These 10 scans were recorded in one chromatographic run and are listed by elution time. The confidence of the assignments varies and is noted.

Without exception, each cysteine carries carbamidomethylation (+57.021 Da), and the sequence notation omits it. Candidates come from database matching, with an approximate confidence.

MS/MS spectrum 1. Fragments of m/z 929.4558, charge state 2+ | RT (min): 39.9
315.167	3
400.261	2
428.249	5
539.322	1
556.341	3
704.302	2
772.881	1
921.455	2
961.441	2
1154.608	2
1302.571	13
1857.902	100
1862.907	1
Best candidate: LSNLKPEDSAVYYCAK
Confidence: very likely
Elemental formula: C82H128N20O27S
Backbone bonds with an ion: 5 of 15
Fragment matches: 1857.902 [precursor] | 1302.571 [y11] | 428.249 [b4] | 315.167 [b3] | 556.341 [b5] | 704.302 [y5] | 1154.608 [b11] | 961.441 [y8] | 539.322 [b5-NH3]

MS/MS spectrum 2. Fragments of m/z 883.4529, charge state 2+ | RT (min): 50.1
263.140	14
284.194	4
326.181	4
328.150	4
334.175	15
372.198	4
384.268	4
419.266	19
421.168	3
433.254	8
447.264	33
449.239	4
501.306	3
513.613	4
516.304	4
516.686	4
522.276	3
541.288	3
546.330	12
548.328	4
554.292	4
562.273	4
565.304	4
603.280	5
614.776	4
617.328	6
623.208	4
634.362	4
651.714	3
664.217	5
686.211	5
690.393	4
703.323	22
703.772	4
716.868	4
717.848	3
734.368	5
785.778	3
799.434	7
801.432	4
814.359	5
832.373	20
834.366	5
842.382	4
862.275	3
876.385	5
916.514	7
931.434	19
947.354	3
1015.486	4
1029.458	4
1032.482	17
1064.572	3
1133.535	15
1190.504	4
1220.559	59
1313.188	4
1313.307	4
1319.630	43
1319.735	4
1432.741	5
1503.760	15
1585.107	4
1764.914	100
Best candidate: YVAIVSTTVETNDPEK
Confidence: near certain
Elemental formula: C77H124N18O29
Backbone bonds with an ion: 9 of 15
Fragment matches: 1220.559 [y11] | 1319.630 [y12] | 447.264 [b4] | 703.323 [y6] | 832.373 [y7] | 419.266 [a4] | 931.434 [y8] | 1032.482 [y9] | 334.175 [b3] | 1133.535 [y10] | 1503.760 [y14] | 263.140 [b2] | 546.330 [b5] | 916.514 [b9-H2O] | 814.359 [y7-H2O] | 1432.741 [y13] | 716.868 [y13++]

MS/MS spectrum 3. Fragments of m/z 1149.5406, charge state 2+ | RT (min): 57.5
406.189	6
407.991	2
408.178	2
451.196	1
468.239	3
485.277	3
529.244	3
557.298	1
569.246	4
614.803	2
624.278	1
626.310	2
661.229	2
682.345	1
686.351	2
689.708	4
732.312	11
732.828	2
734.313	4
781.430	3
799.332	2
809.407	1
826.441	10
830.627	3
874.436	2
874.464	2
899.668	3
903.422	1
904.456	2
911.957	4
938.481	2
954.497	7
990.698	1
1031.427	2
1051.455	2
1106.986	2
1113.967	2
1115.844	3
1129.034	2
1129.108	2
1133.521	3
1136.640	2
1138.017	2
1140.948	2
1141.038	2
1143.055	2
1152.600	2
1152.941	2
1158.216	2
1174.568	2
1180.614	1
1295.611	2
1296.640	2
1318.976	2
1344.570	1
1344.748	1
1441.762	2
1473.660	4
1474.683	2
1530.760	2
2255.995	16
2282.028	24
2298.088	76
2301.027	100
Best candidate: VTLNGQNVQPEDTAVYYCAR
Confidence: very likely
Elemental formula: C98H152N28O34S
Backbone bonds with an ion: 9 of 19
Fragment matches: 2298.088 [precursor] | 732.312 [y5] | 826.441 [b8] | 954.497 [b9] | 406.189 [y3] | 569.246 [y4] | 468.239 [b5-NH3] | 485.277 [b5] | 1141.038 [precursor-NH3++] | 1152.600 [a11] | 1295.611 [b12] | 1180.614 [b11] | 809.407 [b8-NH3] | 624.278 [y10++] | 1344.570 [y11]

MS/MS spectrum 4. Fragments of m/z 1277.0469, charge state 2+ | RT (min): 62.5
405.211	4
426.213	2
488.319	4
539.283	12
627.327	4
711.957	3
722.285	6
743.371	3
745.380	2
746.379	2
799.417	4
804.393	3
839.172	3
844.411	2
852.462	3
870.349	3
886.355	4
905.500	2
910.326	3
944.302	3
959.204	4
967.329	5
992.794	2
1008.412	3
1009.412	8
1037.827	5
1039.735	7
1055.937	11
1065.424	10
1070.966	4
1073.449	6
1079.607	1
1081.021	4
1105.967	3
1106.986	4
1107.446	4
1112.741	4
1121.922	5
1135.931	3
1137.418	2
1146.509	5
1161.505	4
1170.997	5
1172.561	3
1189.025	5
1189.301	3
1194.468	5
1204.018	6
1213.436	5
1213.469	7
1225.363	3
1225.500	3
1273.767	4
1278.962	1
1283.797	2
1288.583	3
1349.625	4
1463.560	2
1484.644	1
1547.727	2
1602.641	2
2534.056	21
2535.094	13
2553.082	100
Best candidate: DNLTLWTSDNQAEGEDTEETRE
Confidence: very likely
Elemental formula: C103H157N29O47
Backbone bonds with an ion: 8 of 21
Fragment matches: 2553.082 [precursor] | 539.283 [b5-H2O] | 1065.424 [y9] | 1194.468 [y10] | 405.211 [y3] | 743.371 [b6] | 1008.412 [y8] | 1105.967 [y19++] | 1288.583 [b11] | 844.411 [b7]

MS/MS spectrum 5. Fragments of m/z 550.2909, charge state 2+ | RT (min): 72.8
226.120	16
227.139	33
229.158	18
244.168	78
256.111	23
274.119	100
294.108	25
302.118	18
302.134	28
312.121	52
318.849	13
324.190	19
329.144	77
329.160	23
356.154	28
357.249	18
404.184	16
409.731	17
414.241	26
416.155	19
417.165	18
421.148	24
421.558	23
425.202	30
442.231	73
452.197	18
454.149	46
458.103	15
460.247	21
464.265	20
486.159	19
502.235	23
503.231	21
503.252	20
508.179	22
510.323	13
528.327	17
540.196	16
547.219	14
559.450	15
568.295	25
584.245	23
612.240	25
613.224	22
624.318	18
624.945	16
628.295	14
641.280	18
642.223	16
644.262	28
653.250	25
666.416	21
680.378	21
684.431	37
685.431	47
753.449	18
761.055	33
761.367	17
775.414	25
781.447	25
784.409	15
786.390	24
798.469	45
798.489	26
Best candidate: DWNVDLIPK
Confidence: toss-up
Fragment matches: 274.119 [a2] | 244.168 [y2] | 329.144 [int(NVD)] | 442.231 [int(NVDL)] | 798.469 [y7] | 684.431 [y6] | 227.139 [y2-NH3] | 612.240 [b5-H2O] | 781.447 [y7-NH3] | 613.224 [b5-NH3] | 666.416 [y6-H2O] | 416.155 [b3] | 357.249 [y3] | 302.118 [b2]

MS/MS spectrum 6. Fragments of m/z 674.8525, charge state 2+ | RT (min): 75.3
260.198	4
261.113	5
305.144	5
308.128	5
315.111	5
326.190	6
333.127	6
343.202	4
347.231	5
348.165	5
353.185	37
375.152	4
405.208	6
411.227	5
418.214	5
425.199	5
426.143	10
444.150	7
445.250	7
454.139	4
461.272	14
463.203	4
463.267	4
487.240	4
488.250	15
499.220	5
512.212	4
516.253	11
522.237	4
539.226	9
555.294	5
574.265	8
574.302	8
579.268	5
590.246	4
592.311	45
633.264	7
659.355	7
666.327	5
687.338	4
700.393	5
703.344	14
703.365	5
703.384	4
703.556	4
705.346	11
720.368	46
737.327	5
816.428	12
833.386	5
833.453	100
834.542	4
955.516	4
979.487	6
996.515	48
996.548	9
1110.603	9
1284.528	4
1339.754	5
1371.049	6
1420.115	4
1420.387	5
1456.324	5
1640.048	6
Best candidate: (pyro)-QQLYLQMNSLK
Confidence: near certain
Elemental formula: C60H97N15O18S
Backbone bonds with an ion: 8 of 10
Fragment matches: 833.453 [y7] | 996.515 [y8] | 720.368 [y6] | 592.311 [y5] | 353.185 [b3] | 488.250 [a4] | 703.344 [y6-NH3] | 461.272 [y4] | 816.428 [y7-NH3] | 516.253 [b4] | 574.302 [y5-H2O] | 979.487 [y8-NH3] | 666.327 [precursor-NH3++] | 499.220 [b4-NH3] | 555.294 [y9++] | 347.231 [y3] | 260.198 [y2]

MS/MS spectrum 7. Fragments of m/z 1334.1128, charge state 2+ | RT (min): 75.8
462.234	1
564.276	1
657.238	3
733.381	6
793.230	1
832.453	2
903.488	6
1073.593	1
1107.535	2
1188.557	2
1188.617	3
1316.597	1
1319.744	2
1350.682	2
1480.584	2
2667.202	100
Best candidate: EDTCDGDSGGPLLYNGIAVGITSNGGK
Confidence: very likely
Elemental formula: C110H175N31O44S
Backbone bonds with an ion: 8 of 26
Fragment matches: 2667.202 [precursor] | 733.381 [y8] | 903.488 [y10] | 1350.682 [y14] | 832.453 [y9] | 1480.584 [b14] | 793.230 [b7] | 462.234 [y5] | 1073.593 [y12]

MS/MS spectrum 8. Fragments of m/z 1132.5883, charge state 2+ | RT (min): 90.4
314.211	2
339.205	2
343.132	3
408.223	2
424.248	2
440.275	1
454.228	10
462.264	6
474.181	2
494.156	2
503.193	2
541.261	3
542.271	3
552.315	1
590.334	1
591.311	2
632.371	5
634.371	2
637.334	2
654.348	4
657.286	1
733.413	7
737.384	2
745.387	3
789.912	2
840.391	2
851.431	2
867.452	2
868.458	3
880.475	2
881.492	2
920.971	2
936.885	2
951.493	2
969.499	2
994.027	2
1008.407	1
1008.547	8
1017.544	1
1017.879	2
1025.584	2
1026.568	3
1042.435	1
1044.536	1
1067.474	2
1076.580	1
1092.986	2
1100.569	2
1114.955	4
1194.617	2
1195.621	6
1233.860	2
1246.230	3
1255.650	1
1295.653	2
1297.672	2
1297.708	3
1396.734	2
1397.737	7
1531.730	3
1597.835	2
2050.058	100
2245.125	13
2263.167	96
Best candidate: NVPLQDSITTWQFTGISLSR with an M+1 precursor
Confidence: very likely
Elemental formula: C101H159N27O32
Backbone bonds with an ion: 11 of 19
Fragment matches: 2050.058 [y18] | 2263.167 [precursor] | 454.228 [int(PLQD)] | 1008.547 [y9] | 733.413 [y7] | 1397.737 [y12 isotope] | 462.264 [y4] | 1195.621 [y10 isotope] | 632.371 [y6] | 541.261 [int(PLQDS)] | 868.458 [b8 isotope] | 1295.653 [y11] | 880.475 [y8] | 789.912 [y14-H2O++] | 867.452 [b8] | 1396.734 [y12] | 1194.617 [y10] | 424.248 [b4] | 951.493 [b9-NH3] | 552.315 [b5] | 1255.650 [b11]

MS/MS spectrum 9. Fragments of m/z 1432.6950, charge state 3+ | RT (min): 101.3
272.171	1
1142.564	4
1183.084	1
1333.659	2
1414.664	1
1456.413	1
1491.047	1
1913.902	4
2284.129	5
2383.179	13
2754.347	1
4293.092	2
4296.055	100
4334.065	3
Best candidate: ATGSSLDQELQLDHSSMGLTIVVPWSLPEDLLEDMSEPR
Confidence: toss-up
Fragment matches: 4296.055 [precursor] | 2383.179 [b23] | 2284.129 [b22] | 1913.902 [y16] | 1142.564 [b22++] | 1333.659 [b25++] | 272.171 [y2] | 1183.084 [b23-H2O++]

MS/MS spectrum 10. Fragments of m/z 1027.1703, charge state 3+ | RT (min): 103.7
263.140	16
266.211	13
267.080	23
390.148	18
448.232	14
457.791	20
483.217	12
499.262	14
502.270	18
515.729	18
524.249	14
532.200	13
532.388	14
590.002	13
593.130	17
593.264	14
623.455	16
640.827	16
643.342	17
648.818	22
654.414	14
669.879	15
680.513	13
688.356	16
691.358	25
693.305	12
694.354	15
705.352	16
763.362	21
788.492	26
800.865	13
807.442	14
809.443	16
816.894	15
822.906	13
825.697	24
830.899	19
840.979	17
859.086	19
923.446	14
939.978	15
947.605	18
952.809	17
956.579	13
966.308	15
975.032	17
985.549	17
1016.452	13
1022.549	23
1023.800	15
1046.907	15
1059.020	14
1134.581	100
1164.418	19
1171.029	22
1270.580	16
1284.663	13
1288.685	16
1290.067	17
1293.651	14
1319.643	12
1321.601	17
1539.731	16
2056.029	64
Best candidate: YVVFFFYPLDFTFVCPTEIVAFSDR
Confidence: very likely
Elemental formula: C152H207N29O38S
Backbone bonds with an ion: 5 of 24
Fragment matches: 1134.581 [y10] | 263.140 [b2] | 694.354 [y6] | 524.249 [y4] | 807.442 [y7]

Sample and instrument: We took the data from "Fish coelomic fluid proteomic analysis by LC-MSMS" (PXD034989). The peptides come from proteins digested with trypsin. The measurements were made on timsTOF Pro.